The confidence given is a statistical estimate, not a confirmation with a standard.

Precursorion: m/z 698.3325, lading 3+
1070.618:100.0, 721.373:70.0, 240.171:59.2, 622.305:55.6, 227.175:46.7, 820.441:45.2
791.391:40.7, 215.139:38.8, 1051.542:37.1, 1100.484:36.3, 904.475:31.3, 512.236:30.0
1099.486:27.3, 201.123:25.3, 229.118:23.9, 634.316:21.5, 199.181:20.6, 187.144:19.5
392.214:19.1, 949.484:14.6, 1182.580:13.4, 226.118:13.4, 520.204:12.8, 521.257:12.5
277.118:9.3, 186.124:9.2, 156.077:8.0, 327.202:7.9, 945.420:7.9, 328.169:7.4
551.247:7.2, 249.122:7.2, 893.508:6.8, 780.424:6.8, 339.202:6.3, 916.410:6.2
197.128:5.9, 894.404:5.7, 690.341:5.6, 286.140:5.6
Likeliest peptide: FEDQPEGIDLEVVTESTGK
How sure: 99%
Mods: none
Molecular formula: C90H141N21O36
Theoretical neutral mass: 2091.9848 Da
Explained intensity: 32%
Backbone bonds with an ion: 9 of 18
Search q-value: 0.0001
Observed mass: 2091.976 Da
Order taken from the database: F1-E2, D3-Q4, P5-I8, D9-L10, S16-K19
Ions assigned: 392.21 is y4 | 521.26 is y5 | 622.31 is y6 | 721.37 is y7 | 820.44 is y8 | 949.48 is y9 | 277.12 is b2 | 520.20 is b4 | 916.41 is b8 | 186.12 is y2-H2O | 249.12 is a2 | 286.14 is GID internal | 512.24 is PEGID internal

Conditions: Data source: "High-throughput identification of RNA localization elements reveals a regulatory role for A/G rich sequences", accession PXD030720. Organism of origin: Mus musculus. The sample: material: RNA pull-down eluate from differentiated neuronal cell lysate; extract: desthiobiotinylated RNA affinity purification. The proteins underwent trypsin digestion. Instrument used: Q Exactive HF. Processing: isotope clusters collapsed and converted to charge 1; other peaks left as measured.